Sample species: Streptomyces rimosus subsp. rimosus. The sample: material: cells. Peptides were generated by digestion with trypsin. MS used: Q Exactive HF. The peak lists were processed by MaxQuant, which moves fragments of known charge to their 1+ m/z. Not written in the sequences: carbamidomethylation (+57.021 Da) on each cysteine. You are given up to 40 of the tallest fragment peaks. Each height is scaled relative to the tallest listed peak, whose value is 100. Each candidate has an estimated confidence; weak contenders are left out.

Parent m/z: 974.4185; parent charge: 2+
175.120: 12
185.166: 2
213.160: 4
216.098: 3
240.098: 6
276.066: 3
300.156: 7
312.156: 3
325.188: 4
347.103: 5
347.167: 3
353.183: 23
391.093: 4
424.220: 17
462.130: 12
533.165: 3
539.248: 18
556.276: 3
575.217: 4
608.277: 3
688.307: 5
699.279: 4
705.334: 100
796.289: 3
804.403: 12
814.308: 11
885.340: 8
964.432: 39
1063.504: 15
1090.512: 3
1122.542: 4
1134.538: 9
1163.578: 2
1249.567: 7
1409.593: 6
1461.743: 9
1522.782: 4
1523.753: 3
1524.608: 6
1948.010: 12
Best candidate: (-17.03)-QQLADCDAVCVPGGFGDR - 99%
Formula: C80H122N24O29S2; Monoisotopic mass: 1946.8251 Da; Precursor error: -1.4 ppm; Explained intensity: 84%; Backbone bonds with an ion: 13 of 17; From protein: CTP synthase (pyrG, A0ABY3ZAP3); Location: 347-364; Taxon: Streptomyces rimosus; Neutral mass: 1946.822 Da; Stretches of unproven order: Q1-Q2, G13-F15, G16-D17
Matched peaks:
175.120: 12 y1
185.166: 2 ?
213.160: 4 ?
216.098: 3 ?
240.098: 6 b2
276.066: 3 int. DC
300.156: 7 int. LAD
312.156: 3 ?
325.188: 4 a3
347.103: 5 int. ADC
347.167: 3 y3
353.183: 23 b3
391.093: 4 int. DCD
424.220: 17 b4
462.130: 12 int. ADCD
533.165: 3 ?
539.248: 18 b5
556.276: 3 ?
575.217: 4 ?
608.277: 3 y6
688.307: 5 y7-NH3
699.279: 4 b6
705.334: 100 y7
796.289: 3 b7-H2O
804.403: 12 y8
814.308: 11 b7
885.340: 8 b8
964.432: 39 y9
1063.504: 15 y10
1090.512: 3 ?
1122.542: 4 ?
1134.538: 9 y11
1163.578: 2 ?
1249.567: 7 y12
1409.593: 6 y13
1461.743: 9 ?
1522.782: 4 ?
1523.753: 3 ?
1524.608: 6 ?
1948.010: 12 ?